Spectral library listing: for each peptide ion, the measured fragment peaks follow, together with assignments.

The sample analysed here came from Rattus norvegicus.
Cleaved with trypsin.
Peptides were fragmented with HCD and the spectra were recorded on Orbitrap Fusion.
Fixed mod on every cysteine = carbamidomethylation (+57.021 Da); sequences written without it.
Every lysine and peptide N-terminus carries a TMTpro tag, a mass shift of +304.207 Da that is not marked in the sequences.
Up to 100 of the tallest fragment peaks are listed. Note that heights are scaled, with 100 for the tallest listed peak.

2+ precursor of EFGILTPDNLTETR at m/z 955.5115
120.081 4 <immonium F>
138.055 6
156.491 2
157.108 2 <y1-H2O>
158.092 8 <y1-NH3>
171.113 3 <internal GI>
175.119 22 <y1>
179.170 2
197.129 3
204.086 3
212.689 4
212.694 39
213.087 7 <internal PD>
223.072 2
228.135 3 <internal NL>
230.170 11
231.098 3 <internal TE>
232.141 5
232.177 3
233.180 8
246.044 2
248.194 2
250.438 2
258.156 3 <y2-H2O>
259.140 7 <y2-NH3>
261.974 2
276.167 51 <y2>
279.188 2
280.341 2
294.645 2
304.230 4
305.214 16 <tag ion>
311.171 4 <internal NLT-H2O>
323.224 3
327.130 15 <internal PDN>
329.182 2 <internal NLT>
332.144 3 <internal TET>
343.161 3 <internal DNL>
370.171 3
390.303 3
394.950 2
406.262 18 <a1>
412.219 5
418.298 13
433.253 2
434.257 56 <b1>
436.183 3
440.214 9 <internal PDNL>
451.319 8
489.230 4 <y4-NH3>
506.225 4
506.257 4 <y4>
523.251 4
541.261 6 <internal PDNLT>
553.331 10 <a2>
581.325 18 <b2>
619.341 7 <y5>
638.347 41 <b3>
652.294 2
689.359 3
715.373 3 <y6-H2O>
715.443 2
716.356 11 <y6-NH3>
723.435 18 <a4>
733.384 100 <y6>
751.431 35 <b4>
836.519 3 <a5>
864.515 21 <b5>
921.532 2
928.439 4 <y8-NH3>
945.463 22 <y8>
947.551 6 <b6-H2O>
965.566 11 <b6>
1002.485 6
1029.489 2 <y9-NH3>
1046.509 7 <y9>
1126.135 2
1159.593 12 <y10>
1272.675 3 <y11>
1319.584 2
1329.695 8 <y12>
1454.097 2
1476.769 14 <y13>
1605.803 3
1688.825 2
1704.853 3
1709.861 3
1712.879 3
1731.858 6
1736.878 5
1737.870 6
1748.884 11
1749.882 25
1752.886 5
1753.891 8
1754.901 17
Estimated probability: 99%

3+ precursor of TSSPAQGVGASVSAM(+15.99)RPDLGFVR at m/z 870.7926
120.081 10 <immonium F>
122.071 3
136.076 6
138.055 4
141.102 4
147.266 4
157.108 4 <y1-H2O>
158.092 4 <y1-NH3>
175.119 39 <y1>
226.119 5
226.266 3
227.103 3
230.170 9
233.180 5
248.194 4
257.160 6 <y2-NH3>
297.156 8 <internal PAQ>
301.569 14
303.177 27
305.214 15 <tag ion>
310.176 4
318.181 6 <internal LGF>
348.187 6
348.256 6
353.389 3
354.177 5 <internal PAQG>
362.235 4
388.288 10
389.256 5
390.303 4
406.262 19 <b1>
418.299 10
420.108 4
433.273 10
451.319 17
459.242 3
461.256 4
462.270 3
467.252 7
475.320 7
478.277 7 <y4>
493.293 9 <b2>
501.336 7
507.275 4
508.785 4
532.288 7
561.331 9
562.315 13 <b3-H2O>
580.326 19 <b3>
591.361 100 <y5>
615.328 4
615.377 4
671.441 4
674.415 6
675.434 4
721.625 4
721.655 5
728.460 4
748.415 8 <b5>
757.436 4
757.907 4
758.472 5
768.729 3
779.629 3
790.250 3
794.469 7
801.427 6
803.438 17 <y7>
834.780 4
843.788 4
849.459 20 <prec-CH4SO³⁺>
876.474 7 <b6>
895.423 5
899.978 5
924.454 3
933.494 9 <b7>
949.935 4
978.509 4
979.012 7
984.024 5
984.526 10
1027.542 5
1032.560 4 <b8>
1071.053 13
1183.622 5
1184.610 10
1187.114 4
1193.114 5
1193.622 20
1196.127 19
1208.610 4
1376.690 5
1497.773 8
1532.005 4
1579.904 4
1580.883 3
1653.869 4
1795.869 8
1797.872 4
1800.885 9
Estimated probability: 99%

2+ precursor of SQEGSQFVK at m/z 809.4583
120.081 4 <immonium F>
173.150 6
178.900 2
179.170 6
180.992 2
193.703 2
198.088 3 <internal SQ-H2O>
212.713 3
212.718 12
212.725 34
212.735 4
212.740 3
212.745 4
212.750 6
212.754 7
212.758 6
212.763 5
213.350 2
216.098 4 <internal SQ>
222.157 3
230.170 32
232.177 5
233.180 20
248.194 5
255.108 3 <internal GSQ-H2O>
256.092 3
273.119 5 <internal GSQ>
305.214 31 <tag ion>
310.159 2
315.130 3 <internal QEG>
323.224 5
324.987 2
325.178 3
362.235 3
364.251 8 <a1>
365.242 3
374.235 2
384.152 6
388.288 10
392.246 43 <b1>
409.272 6
450.317 2
451.320 100 <y1>
485.179 2
492.023 2
492.310 6 <a2>
502.294 9 <b2-H2O>
513.193 3
520.305 23 <b2>
531.220 3
550.388 41 <y2>
621.353 11 <a3>
649.347 32 <b3>
680.596 3
697.457 31 <y3>
706.368 13 <b4>
718.128 3
758.429 3
765.404 8 <a5>
775.389 7 <b5-H2O>
792.416 3
793.400 18 <b5>
800.453 3 <prec-H2O²⁺>
807.502 3 <y4-H2O>
814.450 3
825.512 7 <y4>
893.464 9 <a6>
903.449 11 <b6-H2O>
912.546 10 <y5>
921.459 44 <b6>
969.567 13 <y6>
1013.479 3
1018.391 2
1024.534 4
1040.534 11 <a7>
1044.886 2
1050.513 5 <b7-H2O>
1067.530 2
1068.528 38 <b7>
1088.573 3
1098.608 4 <y7>
1140.602 4
1167.595 21 <b8>
1226.669 3 <y8>
1294.443 3
1296.312 3
1298.631 3
1313.699 5
1359.521 3
1388.738 6
1427.747 4
1439.754 4
1442.757 5
1445.764 4
1456.768 7
1457.768 24
1460.774 4
1461.783 8
1462.789 20
1463.792 22
Estimated probability: 99%

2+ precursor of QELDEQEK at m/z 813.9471
124.971 6
125.779 6
159.904 6
165.618 6
175.119 11
179.170 12
191.338 6
212.713 92
212.719 30
230.170 52
232.177 14
233.181 37
242.710 6
248.194 14
272.806 6
288.202 8
301.557 22
305.214 60 <tag ion>
322.241 15
327.599 7
362.236 8
378.267 10
387.188 10
388.287 18
405.278 27 <a1>
406.262 33
433.273 82 <b1>
451.320 91 <y1>
534.320 19 <a2>
546.287 10
562.315 65 <b2>
576.704 7
580.364 32 <y2>
647.406 9 <a3>
656.733 7
675.399 28 <b3>
691.393 20 <y3-NH3>
708.420 19 <y3>
730.705 7
744.594 7
765.435 11
790.427 100 <b4>
792.353 7
799.985 7
819.453 18 <y4-H2O>
837.463 35 <y4>
919.469 50 <b5>
952.489 26 <y5>
983.578 7
988.571 14
1047.525 23 <b6>
1053.295 8
1065.569 10 <y6>
1067.026 8
1095.821 8
1110.456 8
1176.567 21 <b7>
1195.619 9
1370.732 11
1373.742 10
1375.750 8
1449.717 17
1465.741 16
1466.750 31
1469.753 22
1471.759 23
Estimated probability: 99%

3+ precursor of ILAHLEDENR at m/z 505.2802
120.081 11
136.076 6
157.072 4
158.092 12 <y1-NH3>
169.134 3
175.119 36 <y1>
178.134 4
181.108 3 <internal AH-CO>
195.077 3
195.655 2
209.104 8 <internal AH>
212.103 3
212.718 18
212.725 17
213.087 4
215.139 3
217.134 3
223.155 12 <internal HL-CO>
226.082 2
227.066 5 <internal ED-H2O>
230.170 10
232.177 3
233.180 6
234.124 2
238.083 3
245.077 3 <internal ED>
248.194 3
251.150 9 <internal HL>
255.109 5
263.174 2
270.936 2
272.135 14 <y2-NH3>
288.203 23
289.162 37 <y2>
294.687 3
305.214 25 <tag ion>
322.187 6 <internal LAH>
322.241 3
323.225 16
334.807 5
348.256 3
349.794 4
350.765 3
352.817 10
356.245 4
358.161 3 <internal LED>
362.183 4
362.236 3
365.827 3
366.141 6
367.804 24
370.243 9 <b4²⁺>
374.236 7
376.251 7
383.167 3
388.288 7
390.303 32 <a1>
392.246 26
400.194 5 <y3-H2O>
401.178 5 <y3-NH3>
404.283 3
417.295 3
418.204 46 <y3>
418.220 3
418.298 87 <b1>
420.241 6
427.771 24
427.808 4
427.860 4
434.257 3
445.782 2
451.321 12
456.712 5 <y7²⁺>
463.283 3
463.320 8
473.305 6
477.336 3
488.323 3
491.315 33
495.219 4 <internal HLED>
498.266 3
503.387 5 <a2>
516.205 3 <y4-NH3>
530.378 4
531.383 76 <b2>
533.231 24 <y4>
548.819 4 <b7²⁺>
574.425 7 <a3>
601.418 6
602.420 100 <b3>
644.263 8 <y5-H2O>
662.245 3
662.274 32 <y5>
711.482 3 <a4>
739.478 3 <b4>
775.358 40 <y6>
796.253 2
912.416 10 <y7>
983.453 7 <y8>
1096.535 6 <y9>
Estimated probability: 99%

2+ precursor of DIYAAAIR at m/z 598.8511
120.081 19
136.076 17 <immonium Y>
141.066 3
143.082 3 <internal AA>
156.113 8
157.108 4 <y1-H2O>
157.134 9 <internal AI-CO>
158.092 18 <y1-NH3>
175.119 74 <y1>
175.156 3
181.097 4
185.129 5 <internal AI>
199.108 3
212.394 2
212.398 6
212.404 21
214.119 5 <internal AAA>
227.102 3
228.134 3
230.170 15
233.180 4
235.108 5 <internal YA>
249.160 3 <internal IY-CO>
256.165 3 <internal AAI>
259.105 4
262.115 7
264.116 5
271.177 11 <y2-NH3>
277.154 4 <internal IY>
288.203 8 <y2>
292.111 3
299.208 3
305.214 12 <tag ion>
306.145 8 <internal YAA>
322.241 3
323.225 8
327.203 4 <internal AAAI>
342.213 7 <y3-NH3>
348.192 7 <internal IYA>
348.256 3
359.240 6 <y3>
375.199 2
376.203 3
377.182 8 <internal YAAA>
384.216 4
388.288 3
392.246 4 <a1>
404.197 3
405.194 3
406.262 7
413.251 4 <y4-NH3>
418.298 6
419.229 4 <internal IYAA>
420.241 36 <b1>
428.261 3
430.277 7 <y4>
433.272 3
440.285 3
445.244 3
451.319 10
459.288 3
477.299 26
481.262 3
484.287 4 <y5-NH3>
490.266 9
501.315 7 <y5>
505.330 5 <a2>
533.326 27 <b2>
557.304 4
562.388 3
589.380 3
590.383 32
604.326 5
647.348 4 <y6-NH3>
664.378 8 <y6>
666.320 3
668.393 4 <a3>
680.336 3
696.389 30 <b3>
703.468 9
743.366 5
767.426 33 <b4>
777.462 100 <y7>
796.364 2
838.463 23 <b5>
844.414 3
875.463 3
892.488 3
893.417 4
909.501 10 <b6>
949.508 5
967.531 5
1019.535 3
1021.545 9
1022.546 13
1035.560 16
1038.570 33
1039.572 50
1040.572 53
1067.566 4
Estimated probability: 99%